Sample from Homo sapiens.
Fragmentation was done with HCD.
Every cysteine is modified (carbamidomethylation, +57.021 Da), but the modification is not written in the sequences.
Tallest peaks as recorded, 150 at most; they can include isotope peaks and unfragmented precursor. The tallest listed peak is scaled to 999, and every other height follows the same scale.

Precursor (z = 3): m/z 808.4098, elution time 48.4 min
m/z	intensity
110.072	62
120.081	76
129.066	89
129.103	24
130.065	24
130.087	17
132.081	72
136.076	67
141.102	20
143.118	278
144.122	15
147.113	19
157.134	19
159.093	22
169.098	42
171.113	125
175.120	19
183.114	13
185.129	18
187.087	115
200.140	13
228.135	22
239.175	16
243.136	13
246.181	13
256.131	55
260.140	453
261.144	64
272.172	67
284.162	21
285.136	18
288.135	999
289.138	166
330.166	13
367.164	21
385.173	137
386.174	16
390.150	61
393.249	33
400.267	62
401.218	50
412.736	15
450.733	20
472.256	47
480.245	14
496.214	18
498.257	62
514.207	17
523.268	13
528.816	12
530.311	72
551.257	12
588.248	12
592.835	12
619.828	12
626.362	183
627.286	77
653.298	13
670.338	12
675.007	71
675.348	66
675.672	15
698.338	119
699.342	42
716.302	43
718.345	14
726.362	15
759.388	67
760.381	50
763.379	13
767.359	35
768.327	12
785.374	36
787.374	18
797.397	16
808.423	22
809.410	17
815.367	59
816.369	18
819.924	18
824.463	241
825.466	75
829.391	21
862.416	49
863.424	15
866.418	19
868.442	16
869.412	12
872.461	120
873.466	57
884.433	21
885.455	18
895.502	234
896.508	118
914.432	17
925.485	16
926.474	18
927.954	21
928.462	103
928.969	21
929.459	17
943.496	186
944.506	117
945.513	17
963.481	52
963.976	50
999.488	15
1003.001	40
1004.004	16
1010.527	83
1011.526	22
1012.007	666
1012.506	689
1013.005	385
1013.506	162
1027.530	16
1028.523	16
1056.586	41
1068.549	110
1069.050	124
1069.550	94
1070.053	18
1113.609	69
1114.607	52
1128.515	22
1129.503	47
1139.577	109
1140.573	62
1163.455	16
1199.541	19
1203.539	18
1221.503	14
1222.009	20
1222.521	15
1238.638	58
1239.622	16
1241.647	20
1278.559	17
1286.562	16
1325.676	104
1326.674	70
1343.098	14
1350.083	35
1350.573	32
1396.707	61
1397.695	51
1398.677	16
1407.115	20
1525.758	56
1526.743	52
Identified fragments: 175.120 = y1, 272.172 = y2, 400.267 = y3, 626.362 = y5, 824.463 = y7, 412.736 = y7++, 895.502 = y8, 1010.527 = y9, 1139.577 = y10, 1238.638 = y11, 619.828 = y11++, 1325.676 = y12, 1396.707 = y13, 1525.758 = y14, 763.379 = y14++, 819.924 = y15++, 884.433 = y16++, 927.954 = y17++, 963.481 = y18++, 1012.007 = y19++, 675.007 = y19+++, 1068.549 = y20++, 288.135 = b2, 401.218 = b3, 785.374 = b7, 1003.001 = y19-H2O++, 260.140 = a2, 141.102 = internal PA-CO, 169.098 = internal PA, 243.136 = internal EI, 256.131 = internal PAS, 330.166 = internal SEI, 385.173 = internal PASE, 498.257 = internal PASEI, 159.093 = immonium W, 261.144 = a2 M+1, 289.138 = b2 M+1, 386.174 = internal PASE M+1, 675.348 = y19+++ M+1, 825.466 = y7 M+1, 896.508 = y8 M+1, 963.976 = y18++ M+1, 1011.526 = y9 M+1, 1012.506 = y19++ M+1, 1013.005 = y19++ M+2, 1013.506 = y19++ M+3, 1069.050 = y20++ M+1, 1069.550 = y20++ M+2, 1070.053 = y20++ M+3, 1140.573 = y10 M+1, 1326.674 = y12 M+1
Top hit: TWIPASEIEASVEDAPTPEKPR (near certain, 99%)
Mods: none; Elemental formula: C107H167N27O37; Calculated mass: 2422.2016 Da; Mass error: +2.5 ppm; Explained intensity: 63%; Measured neutral mass: 2422.208 Da; Residues whose order the peaks leave open: T1-W2, P16-T17, P18-E19